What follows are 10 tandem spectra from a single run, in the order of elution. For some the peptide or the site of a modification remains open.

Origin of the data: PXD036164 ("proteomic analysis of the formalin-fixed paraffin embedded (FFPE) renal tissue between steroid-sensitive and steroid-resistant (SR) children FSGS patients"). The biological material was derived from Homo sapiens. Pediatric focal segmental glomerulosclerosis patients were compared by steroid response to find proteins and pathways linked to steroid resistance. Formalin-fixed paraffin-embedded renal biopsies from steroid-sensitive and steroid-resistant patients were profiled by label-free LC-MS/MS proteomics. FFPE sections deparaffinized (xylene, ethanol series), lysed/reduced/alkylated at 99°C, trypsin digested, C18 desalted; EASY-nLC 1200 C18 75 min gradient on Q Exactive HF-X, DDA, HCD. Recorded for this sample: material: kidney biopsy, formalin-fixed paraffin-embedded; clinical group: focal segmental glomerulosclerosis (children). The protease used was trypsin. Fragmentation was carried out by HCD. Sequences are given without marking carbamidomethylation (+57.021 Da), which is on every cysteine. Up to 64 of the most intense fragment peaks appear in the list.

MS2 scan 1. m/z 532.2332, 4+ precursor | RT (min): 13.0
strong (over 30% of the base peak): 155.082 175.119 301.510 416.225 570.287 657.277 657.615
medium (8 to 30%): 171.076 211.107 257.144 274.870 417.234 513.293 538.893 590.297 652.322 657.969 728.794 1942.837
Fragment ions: -
Proposed sequence: unassigned

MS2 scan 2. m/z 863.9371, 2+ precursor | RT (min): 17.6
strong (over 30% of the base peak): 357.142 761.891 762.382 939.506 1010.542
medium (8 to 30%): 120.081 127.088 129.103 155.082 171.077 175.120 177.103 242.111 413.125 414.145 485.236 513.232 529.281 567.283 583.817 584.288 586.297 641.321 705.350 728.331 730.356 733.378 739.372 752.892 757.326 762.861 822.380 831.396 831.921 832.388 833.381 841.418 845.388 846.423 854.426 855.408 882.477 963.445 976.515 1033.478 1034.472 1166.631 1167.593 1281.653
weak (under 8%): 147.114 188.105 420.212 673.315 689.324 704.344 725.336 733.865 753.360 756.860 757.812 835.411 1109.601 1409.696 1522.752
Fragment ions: y1 +R 175.120; y11 1109.601; y12 +G 1166.631; y12++ 583.817; y13 +D 1281.653; y13++ 641.321; y16 +PGS 1522.752; y16++ 761.891; y17++ +F 835.411; b13 1167.593; b13++ 584.288; y15-H2O++ 704.344; y16-H2O++ 752.892; y16-NH3++ 753.360; a2 177.103; precursor-NH3++ 855.408; internal-PGS 242.111; internal-PGSD 357.142; immonium F 120.081
Proposed sequence: GFPGSDGLPGPKGAQGER
Confidence: fair, 75%
Competing matches: none of these, speculative, 25%

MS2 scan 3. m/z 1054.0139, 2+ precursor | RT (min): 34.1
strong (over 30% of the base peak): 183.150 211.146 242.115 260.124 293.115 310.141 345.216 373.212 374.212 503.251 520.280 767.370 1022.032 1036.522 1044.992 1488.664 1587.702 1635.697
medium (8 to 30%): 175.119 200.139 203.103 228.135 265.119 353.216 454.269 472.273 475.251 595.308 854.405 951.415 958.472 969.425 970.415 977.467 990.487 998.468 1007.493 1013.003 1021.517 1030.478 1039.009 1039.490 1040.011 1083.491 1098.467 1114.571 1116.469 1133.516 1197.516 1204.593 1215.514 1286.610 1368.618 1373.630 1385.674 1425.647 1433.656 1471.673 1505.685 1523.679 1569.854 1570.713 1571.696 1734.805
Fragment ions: y10 1133.516; y11 +A 1204.593; y13 +TQ 1433.656; b2 +NI 228.135; a2 200.139; precursor-H2O++ 1044.992
Proposed sequence: NIADLM(ox)TQAGVEELESENK
Confidence: speculative, 25%
Competing matches: PTKEKEEEDMELTAMLGR, speculative, 25%; none of these, tentative, 50%

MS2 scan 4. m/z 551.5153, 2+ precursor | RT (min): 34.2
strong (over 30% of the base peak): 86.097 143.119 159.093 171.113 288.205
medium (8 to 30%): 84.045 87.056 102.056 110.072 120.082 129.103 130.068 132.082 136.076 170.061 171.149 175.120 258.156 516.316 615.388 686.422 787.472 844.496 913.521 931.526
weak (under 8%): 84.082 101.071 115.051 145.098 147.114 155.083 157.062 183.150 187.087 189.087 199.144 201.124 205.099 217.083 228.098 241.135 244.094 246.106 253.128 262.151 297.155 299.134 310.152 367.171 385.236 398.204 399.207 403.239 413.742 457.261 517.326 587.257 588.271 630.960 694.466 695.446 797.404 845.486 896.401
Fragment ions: -
Proposed sequence: no confident match

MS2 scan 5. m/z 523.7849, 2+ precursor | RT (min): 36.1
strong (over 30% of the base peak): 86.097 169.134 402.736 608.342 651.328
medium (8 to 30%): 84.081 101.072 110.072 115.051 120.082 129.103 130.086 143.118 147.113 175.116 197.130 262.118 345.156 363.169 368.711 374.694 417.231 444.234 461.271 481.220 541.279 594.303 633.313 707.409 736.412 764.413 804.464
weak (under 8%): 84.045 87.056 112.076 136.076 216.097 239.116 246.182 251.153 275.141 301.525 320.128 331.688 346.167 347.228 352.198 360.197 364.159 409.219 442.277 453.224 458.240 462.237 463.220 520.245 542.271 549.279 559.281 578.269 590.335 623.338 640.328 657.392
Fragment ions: -
Proposed sequence: none found
Several fragments fit a peptide of similar m/z: GGQTHLGLPVFNTVK/3 at m/z 523.30, with b2 115.051; y1 147.113; y2 246.182; y3 347.228; y4 461.271; b6 594.303; y5 608.342; y6 707.409; y7 804.464

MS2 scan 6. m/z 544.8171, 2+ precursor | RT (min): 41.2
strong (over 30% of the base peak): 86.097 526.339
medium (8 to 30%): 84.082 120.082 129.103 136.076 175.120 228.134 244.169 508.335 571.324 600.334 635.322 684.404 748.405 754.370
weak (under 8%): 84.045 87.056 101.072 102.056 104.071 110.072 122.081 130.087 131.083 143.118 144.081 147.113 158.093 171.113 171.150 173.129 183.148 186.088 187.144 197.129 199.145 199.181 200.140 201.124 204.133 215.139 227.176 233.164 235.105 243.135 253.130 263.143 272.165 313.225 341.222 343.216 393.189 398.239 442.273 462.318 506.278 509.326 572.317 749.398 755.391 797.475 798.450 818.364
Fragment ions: y1 +R 175.120; y3 +AM(ox) 393.189; y4 +L 506.278; y5 +E 635.322; y6 +I 748.405; b3 +GGI 228.134; b4 +L 341.222; y1-NH3 158.093; y5-CH4SO 571.324; y6-CH4SO 684.404; a2 87.056; a3 200.140; a4 313.225; immonium E-H2O 84.045; immonium L/I 86.097; immonium E 102.056
Proposed sequence: GGILIELAM(ox)R
Confidence: fair, 70%
Competing matches: none of these, speculative, 30%

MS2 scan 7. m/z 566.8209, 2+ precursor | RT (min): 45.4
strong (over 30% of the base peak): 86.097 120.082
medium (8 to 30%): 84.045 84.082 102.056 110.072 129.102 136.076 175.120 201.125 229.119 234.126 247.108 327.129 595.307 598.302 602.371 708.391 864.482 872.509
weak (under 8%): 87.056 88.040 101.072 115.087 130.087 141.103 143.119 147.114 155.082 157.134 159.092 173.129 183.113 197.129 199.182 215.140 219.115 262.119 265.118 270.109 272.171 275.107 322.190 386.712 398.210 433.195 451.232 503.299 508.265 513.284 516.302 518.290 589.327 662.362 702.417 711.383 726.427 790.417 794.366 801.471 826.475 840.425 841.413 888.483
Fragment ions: -
Proposed sequence: none found

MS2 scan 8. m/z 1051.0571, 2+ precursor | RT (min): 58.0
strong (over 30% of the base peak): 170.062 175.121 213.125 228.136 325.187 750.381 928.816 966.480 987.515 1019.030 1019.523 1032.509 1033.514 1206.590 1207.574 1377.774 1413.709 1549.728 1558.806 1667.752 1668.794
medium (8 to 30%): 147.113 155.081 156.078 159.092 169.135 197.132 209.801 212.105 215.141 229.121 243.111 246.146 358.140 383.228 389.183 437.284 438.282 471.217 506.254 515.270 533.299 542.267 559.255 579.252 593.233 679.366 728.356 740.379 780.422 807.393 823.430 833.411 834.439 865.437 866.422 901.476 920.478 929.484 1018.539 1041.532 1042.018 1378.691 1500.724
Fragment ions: -
Proposed sequence: no confident match

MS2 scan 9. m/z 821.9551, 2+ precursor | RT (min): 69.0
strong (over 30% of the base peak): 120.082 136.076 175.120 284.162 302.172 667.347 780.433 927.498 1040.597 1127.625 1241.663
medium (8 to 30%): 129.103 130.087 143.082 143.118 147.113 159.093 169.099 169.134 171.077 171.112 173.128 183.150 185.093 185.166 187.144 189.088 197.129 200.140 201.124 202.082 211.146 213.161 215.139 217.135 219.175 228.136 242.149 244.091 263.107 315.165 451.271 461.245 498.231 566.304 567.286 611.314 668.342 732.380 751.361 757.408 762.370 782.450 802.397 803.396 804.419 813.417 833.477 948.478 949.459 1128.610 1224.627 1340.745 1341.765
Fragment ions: -
Proposed sequence: no peptide assigned

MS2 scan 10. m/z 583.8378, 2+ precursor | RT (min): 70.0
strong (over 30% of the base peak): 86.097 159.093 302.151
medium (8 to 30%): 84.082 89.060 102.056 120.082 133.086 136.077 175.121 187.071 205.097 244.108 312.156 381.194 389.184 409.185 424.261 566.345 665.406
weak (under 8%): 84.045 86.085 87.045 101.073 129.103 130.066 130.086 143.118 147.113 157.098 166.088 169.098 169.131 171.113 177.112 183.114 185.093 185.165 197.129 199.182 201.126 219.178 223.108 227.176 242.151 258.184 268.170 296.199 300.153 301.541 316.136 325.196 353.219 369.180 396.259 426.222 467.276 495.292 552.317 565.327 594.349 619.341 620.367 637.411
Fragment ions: -
Proposed sequence: not identified